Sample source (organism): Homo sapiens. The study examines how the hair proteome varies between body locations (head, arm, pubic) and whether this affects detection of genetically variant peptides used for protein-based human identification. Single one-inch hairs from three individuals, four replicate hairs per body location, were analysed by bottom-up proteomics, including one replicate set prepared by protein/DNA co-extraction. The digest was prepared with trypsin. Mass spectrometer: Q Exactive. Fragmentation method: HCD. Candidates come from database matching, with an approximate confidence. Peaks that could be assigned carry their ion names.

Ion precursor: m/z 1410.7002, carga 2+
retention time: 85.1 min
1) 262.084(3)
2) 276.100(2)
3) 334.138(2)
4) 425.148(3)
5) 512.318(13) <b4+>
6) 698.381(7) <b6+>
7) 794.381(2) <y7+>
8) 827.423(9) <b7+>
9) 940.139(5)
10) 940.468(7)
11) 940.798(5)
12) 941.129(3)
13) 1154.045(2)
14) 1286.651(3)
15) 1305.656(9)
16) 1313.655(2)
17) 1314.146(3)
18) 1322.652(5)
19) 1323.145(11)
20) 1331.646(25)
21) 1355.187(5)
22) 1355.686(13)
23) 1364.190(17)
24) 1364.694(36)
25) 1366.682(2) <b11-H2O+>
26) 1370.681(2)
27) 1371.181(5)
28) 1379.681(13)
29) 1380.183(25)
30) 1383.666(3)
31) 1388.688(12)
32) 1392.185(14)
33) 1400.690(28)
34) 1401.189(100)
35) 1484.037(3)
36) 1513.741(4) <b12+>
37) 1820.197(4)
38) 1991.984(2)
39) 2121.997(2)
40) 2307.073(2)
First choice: RLLEGEEQRLC[Carbamidomethyl]EGVGSVNVC[Carbamidomethyl]VSSSR, 60%; another sequence or form, 40%